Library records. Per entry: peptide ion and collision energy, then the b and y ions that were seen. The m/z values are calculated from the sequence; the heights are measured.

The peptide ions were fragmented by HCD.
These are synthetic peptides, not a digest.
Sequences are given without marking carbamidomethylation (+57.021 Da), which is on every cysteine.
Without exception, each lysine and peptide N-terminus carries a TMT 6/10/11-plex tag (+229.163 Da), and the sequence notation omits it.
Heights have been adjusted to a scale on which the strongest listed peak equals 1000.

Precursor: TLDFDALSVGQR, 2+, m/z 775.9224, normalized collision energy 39
175.119 (520) [y1]
303.178 (50) [y2]
331.218 (430) [b1]
360.199 (140) [y3]
444.302 (160) [b2]
459.267 (100) [y4]
546.299 (120) [y5]
559.329 (720) [b3]
659.383 (80) [y6]
706.397 (130) [b4]
730.421 (990) [y7]
821.424 (1000) [b5]
845.448 (90) [y8]
892.461 (540) [b6]
992.516 (470) [y9]
1005.545 (150) [b7]
1092.578 (100) [b8]
1107.543 (130) [y10]
1220.627 (110) [y11]
1248.667 (10) [b10]

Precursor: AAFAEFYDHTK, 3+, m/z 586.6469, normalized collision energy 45
301.207 (420) [b1]
307.695 (80) [y3²⁺]
372.244 (620) [b2]
376.276 (580) [y1]
477.323 (940) [y2]
519.313 (910) [b3]
590.350 (770) [b4]
614.382 (300) [y3]
719.393 (1000) [b5]
729.409 (110) [y4]
866.461 (170) [b6]
892.473 (50) [y5]
1144.551 (50) [b8]

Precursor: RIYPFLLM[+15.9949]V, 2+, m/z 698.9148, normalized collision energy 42
118.086 (30) [y1]
265.122 (180) [y2]
380.239 (390) [b4²⁺]
386.271 (190) [b1]
453.774 (1000) [b5²⁺]
499.355 (60) [b2]
510.316 (770) [b6²⁺]
566.858 (250) [b7²⁺]
662.419 (100) [b3]
759.471 (30) [b4]
906.540 (600) [b5]
1019.624 (380) [b6]
1132.708 (60) [b7]

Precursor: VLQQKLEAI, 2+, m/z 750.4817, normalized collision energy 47
132.102 (30) [y1]
203.139 (10) [y2]
329.239 (1000) [b1]
442.323 (470) [b2]
528.352 (150) [b5²⁺]
570.381 (390) [b3]
584.895 (40) [b6²⁺]
649.416 (40) [b7²⁺]
698.440 (200) [b4]
802.524 (50) [y5]
930.582 (30) [y6]
1058.641 (20) [y7]
1171.725 (20) [y8]

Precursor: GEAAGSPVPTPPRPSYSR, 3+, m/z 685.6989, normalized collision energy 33
175.119 (500) [y1]
262.151 (62) [y2]
287.192 (62) [b1]
416.234 (312) [b2]
480.257 (375) [y8²⁺]
487.271 (188) [b3]
558.308 (188) [b4]
579.307 (500) [y10²⁺]
609.299 (250) [y5]
677.367 (375) [y12²⁺]
702.362 (1000) [b6]
720.883 (62) [y13²⁺]
723.899 (250) [b13²⁺]
749.394 (250) [y14²⁺]
784.913 (312) [y15²⁺]
820.431 (375) [y16²⁺]
884.952 (62) [y17²⁺]
898.483 (688) [b8]
940.989 (438) [b17²⁺]
959.506 (125) [y8]
1096.584 (125) [b10]
1157.606 (125) [y10]

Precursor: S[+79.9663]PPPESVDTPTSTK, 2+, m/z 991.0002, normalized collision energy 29
376.276 (150) [y1]
397.169 (1000) [b1]
477.323 (20) [y2]
564.355 (30) [y3]
695.867 (30) [y11²⁺]
744.393 (120) [y12²⁺]
762.456 (140) [y5]
792.920 (520) [y13²⁺]
817.369 (30) [b5]
863.504 (240) [y6]
978.531 (80) [y7]
1077.599 (30) [y8]
1118.497 (50) [b8]
1164.631 (60) [y9]
1390.726 (50) [y11]
1487.779 (80) [y12]
1584.832 (420) [y13]

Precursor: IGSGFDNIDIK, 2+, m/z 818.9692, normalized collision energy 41
343.254 (460) [b1]
376.276 (720) [y1]
400.276 (250) [b2]
487.308 (190) [b3]
489.360 (1000) [y2]
544.329 (210) [b4]
604.387 (300) [y3]
691.398 (130) [b5]
717.471 (70) [y4]
806.425 (560) [b6]
831.514 (180) [y5]
920.468 (360) [b7]
946.541 (40) [y6]
1033.552 (70) [b8]
1093.609 (10) [y7]
1148.578 (320) [b9]
1237.663 (20) [y9]
1261.663 (20) [b10]
1294.684 (60) [y10]

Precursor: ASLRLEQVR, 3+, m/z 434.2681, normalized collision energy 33
175.119 (800) [y1]
274.187 (90) [y2]
301.207 (100) [b1]
322.690 (40) [y5²⁺]
329.216 (420) [b4²⁺]
385.758 (60) [b5²⁺]
388.239 (530) [b2]
400.741 (30) [y6²⁺]
402.246 (430) [y3]
450.279 (650) [b6²⁺]
457.283 (70) [y7²⁺]
500.799 (260) [y8²⁺]
501.323 (330) [b3]
514.309 (1000) [b7²⁺]
531.289 (460) [y4]
563.843 (440) [b8²⁺]
644.373 (450) [y5]